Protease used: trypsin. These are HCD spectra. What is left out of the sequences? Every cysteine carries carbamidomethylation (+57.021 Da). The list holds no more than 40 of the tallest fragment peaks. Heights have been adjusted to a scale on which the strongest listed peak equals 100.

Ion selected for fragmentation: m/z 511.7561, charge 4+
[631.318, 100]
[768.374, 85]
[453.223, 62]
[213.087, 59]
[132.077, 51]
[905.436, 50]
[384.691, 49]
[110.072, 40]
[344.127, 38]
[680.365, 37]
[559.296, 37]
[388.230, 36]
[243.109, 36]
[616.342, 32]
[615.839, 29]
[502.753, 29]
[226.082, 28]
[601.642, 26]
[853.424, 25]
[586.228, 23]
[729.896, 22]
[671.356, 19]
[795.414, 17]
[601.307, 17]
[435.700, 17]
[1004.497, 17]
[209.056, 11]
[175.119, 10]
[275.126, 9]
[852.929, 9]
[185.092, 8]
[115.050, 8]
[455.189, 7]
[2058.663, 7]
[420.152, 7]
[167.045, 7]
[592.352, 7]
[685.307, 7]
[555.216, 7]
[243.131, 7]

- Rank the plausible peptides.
  NQPDMVELLVHHGADVNR 99%

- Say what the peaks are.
  - immonium H, 110.072
- y1, 175.119
- internal-PD-CO, 185.092
- internal-PD, 213.087
- b2-NH3, 226.082
- b2, 243.109
- internal-HH, 275.126
- internal-PDM, 344.127
- y7++, 384.691
- y3, 388.230
- y8++, 453.223
- b4, 455.189
- y9++, 502.753
- y10++, 559.296
- b5, 586.228
- y16+++, 601.307
- y16+++ 13C, 601.642
- y11++, 615.839
- y11++ 13C, 616.342
- y6, 631.318
- y12-H2O++, 671.356
- y12++, 680.365
- y13++, 729.896
- y7, 768.374
- y14++, 795.414
- y15++, 852.929
- y8, 905.436
- y9, 1004.497

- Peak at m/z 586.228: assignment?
  m/z 586.228 is due to b5, that is, the first 5 residues (NQPDM), charge 1+.

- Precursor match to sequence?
  Compared with the calculated m/z (511.7562), the error amounts to -0.2 ppm.

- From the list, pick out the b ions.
  b2, b4 and b5.